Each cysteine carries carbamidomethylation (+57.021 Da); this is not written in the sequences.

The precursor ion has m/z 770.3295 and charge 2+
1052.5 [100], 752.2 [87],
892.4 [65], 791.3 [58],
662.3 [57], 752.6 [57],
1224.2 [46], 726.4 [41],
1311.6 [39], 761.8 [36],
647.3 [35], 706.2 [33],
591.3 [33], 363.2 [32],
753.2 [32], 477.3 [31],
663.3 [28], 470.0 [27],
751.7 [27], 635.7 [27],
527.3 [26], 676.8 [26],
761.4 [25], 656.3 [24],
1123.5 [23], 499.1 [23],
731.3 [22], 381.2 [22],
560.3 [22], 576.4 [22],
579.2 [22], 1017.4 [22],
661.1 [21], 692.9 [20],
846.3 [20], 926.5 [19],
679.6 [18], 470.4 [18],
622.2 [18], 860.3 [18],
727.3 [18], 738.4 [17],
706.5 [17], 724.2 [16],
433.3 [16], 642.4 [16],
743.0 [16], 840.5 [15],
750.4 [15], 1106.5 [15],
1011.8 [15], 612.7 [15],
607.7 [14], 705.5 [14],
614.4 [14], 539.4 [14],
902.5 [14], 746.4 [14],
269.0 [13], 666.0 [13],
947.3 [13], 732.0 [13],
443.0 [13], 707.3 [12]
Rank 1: EVSTACTEANDNTK (high, 99%)
Modifications: only the fixed ones | Explained intensity: 36% | Bonds covered: 10 of 13 | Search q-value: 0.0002 | Protein match: Dynein heavy chain (AB1Y20_010554, A0AB34ISL0) | Residues: 272-285 | Protein's organism: Prymnesium parvum | Neutral mass: 1538.644 Da
Marked peaks: 477.3 is y4, 591.3 is y5, 662.3 is y6, 791.3 is y7, 892.4 is y8, 1052.5 is y9, 1123.5 is y10, 612.7 is y11(2+), 1311.6 is y12, 656.3 is y12(2+), 706.2 is y13(2+), 1106.5 is y10-NH3, 731.3 is b7-H2O, 860.3 is b8-H2O, 761.8 is p-H2O(2+), 663.3 is y6 iso1

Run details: The sample was prepared from Prymnesium parvum. Experimental condition: strain: 12B1; material: lyophilized cell pellet; extract: tryptic peptides (urea/SDS lysate). Proteolysis: trypsin. The instrument in this experiment was Orbitrap Fusion; ions were fragmented by CID. Fragment masses are of low resolution, good to about 0.5 m/z.